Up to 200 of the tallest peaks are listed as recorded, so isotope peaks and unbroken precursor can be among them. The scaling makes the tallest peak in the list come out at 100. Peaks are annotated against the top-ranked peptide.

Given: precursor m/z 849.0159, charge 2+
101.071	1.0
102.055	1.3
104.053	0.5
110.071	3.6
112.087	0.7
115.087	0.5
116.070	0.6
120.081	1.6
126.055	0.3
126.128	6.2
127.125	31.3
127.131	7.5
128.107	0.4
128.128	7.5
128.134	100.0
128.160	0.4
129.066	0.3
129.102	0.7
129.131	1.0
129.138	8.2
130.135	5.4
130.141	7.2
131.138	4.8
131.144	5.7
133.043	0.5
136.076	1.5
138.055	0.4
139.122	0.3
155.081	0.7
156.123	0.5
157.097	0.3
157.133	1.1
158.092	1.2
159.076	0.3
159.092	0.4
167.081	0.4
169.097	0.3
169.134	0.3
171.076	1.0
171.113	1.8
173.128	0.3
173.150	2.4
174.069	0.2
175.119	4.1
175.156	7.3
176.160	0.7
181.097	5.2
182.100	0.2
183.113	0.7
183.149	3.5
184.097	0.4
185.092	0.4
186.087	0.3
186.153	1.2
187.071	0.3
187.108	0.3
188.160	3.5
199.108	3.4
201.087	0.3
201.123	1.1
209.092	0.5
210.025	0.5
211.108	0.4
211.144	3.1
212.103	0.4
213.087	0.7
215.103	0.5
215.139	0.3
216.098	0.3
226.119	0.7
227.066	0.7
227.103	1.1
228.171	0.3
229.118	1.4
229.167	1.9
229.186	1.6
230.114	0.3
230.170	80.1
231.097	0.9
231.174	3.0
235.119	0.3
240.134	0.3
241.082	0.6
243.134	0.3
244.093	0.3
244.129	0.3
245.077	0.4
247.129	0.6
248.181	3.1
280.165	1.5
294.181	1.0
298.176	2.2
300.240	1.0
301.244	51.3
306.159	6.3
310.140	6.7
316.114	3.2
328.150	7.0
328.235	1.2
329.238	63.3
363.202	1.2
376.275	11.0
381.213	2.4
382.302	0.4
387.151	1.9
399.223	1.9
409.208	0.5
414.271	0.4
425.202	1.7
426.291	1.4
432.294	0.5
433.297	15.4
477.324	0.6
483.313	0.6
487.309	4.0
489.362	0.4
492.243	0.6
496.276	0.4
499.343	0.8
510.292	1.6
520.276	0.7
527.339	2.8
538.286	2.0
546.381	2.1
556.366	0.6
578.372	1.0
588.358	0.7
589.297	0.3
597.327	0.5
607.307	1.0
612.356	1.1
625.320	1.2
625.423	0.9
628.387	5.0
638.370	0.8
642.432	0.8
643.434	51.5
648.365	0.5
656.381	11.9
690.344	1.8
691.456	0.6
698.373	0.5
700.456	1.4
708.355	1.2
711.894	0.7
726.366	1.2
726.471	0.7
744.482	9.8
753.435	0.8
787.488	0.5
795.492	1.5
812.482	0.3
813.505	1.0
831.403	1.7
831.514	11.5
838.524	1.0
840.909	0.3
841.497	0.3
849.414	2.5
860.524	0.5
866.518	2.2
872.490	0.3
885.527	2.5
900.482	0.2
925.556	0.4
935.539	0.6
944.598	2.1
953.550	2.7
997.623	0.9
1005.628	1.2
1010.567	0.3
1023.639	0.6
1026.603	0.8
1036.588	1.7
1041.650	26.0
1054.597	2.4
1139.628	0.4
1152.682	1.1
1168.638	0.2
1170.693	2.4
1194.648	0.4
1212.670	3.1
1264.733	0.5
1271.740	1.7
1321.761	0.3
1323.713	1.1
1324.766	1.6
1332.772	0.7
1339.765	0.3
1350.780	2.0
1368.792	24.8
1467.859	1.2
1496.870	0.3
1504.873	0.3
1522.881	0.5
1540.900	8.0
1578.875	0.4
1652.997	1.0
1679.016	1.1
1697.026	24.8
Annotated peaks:
| m/z | ion |
|---|---|
| 102.06 | E immonium |
| 126.13 | reporter ion |
| 127.13 | reporter ion |
| 127.13 | reporter ion |
| 128.13 | reporter ion |
| 128.13 | reporter ion |
| 129.13 | reporter ion |
| 129.14 | reporter ion |
| 130.14 | reporter ion |
| 130.14 | reporter ion |
| 131.14 | reporter ion |
| 131.14 | reporter ion |
| 171.11 | int(LG) |
| 173.13 | int(LS-CO) |
| 181.10 | int(PT-H2O) |
| 182.10 | int(PT-H2O) isotope |
| 183.11 | int(LS-H2O) |
| 183.15 | int(PL-CO) |
| 199.11 | int(PT) |
| 201.12 | int(LS) |
| 209.09 | int(EP-H2O) |
| 211.14 | int(PL) |
| 213.09 | int(TE-H2O) |
| 227.10 | int(EP) |
| 230.17 | cleaved tag |
| 231.10 | int(TE) |
| 231.17 | cleaved tag isotope |
| 280.17 | int(PLS-H2O) |
| 298.18 | int(PLS) |
| 301.24 | a1 |
| 310.14 | int(PTE-H2O) |
| 328.15 | int(PTE) |
| 329.24 | b1 |
| 376.28 | y1 |
| 399.22 | int(PLST) |
| 425.20 | int(PTEP) |
| 426.29 | b2 |
| 433.30 | y2 |
| 496.28 | int(PLSTP) |
| 499.34 | a3 |
| 527.34 | b3 |
| 538.29 | int(PTEPL) |
| 546.38 | y3 |
| 625.32 | int(PTEPLS) |
| 625.42 | y4-H2O |
| 628.39 | a4 |
| 638.37 | b4-H2O |
| 643.43 | y4 |
| 656.38 | b4 |
| 726.47 | y5-H2O |
| 744.48 | y5 |
| 753.44 | b5 |
| 813.51 | y6-H2O |
| 831.51 | y6 |
| 838.52 | a6 |
| 866.52 | b6 |
| 925.56 | a7 |
| 935.54 | b7-H2O |
| 944.60 | y7 |
| 953.55 | b7 |
| 1023.64 | y8-H2O |
| 1026.60 | a8 |
| 1036.59 | b8-H2O |
| 1041.65 | y8 |
| 1054.60 | b8 |
| 1152.68 | y9-H2O |
| 1170.69 | y9 |
| 1264.73 | b10 |
| 1271.74 | y10 |
| 1321.76 | b11 |
| 1350.78 | y11-H2O |
| 1368.79 | y11 |
| 1697.03 | precursor |
Likeliest peptide: (tmt)-VPTEPLSTPLGK(tmt)
Posterior probability: 0.99
Calculated mass: 1696.0177 Da
Error: -0.2 ppm
Backbone bonds with an ion: 11 of 11
Observed mass: 1696.017 Da

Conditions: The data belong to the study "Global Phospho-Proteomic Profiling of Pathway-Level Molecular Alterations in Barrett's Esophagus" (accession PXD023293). Species sampled: Homo sapiens. The sample: material: esophageal biopsy; multiplexed: Barrett's esophagus, paired adjacent normal and non-Barrett's control biopsies. Peptides were produced with trypsin as the protease. MS instrument: Q Exactive HF-X. The peak lists were processed by MaxQuant, which moves fragments of known charge to their 1+ m/z.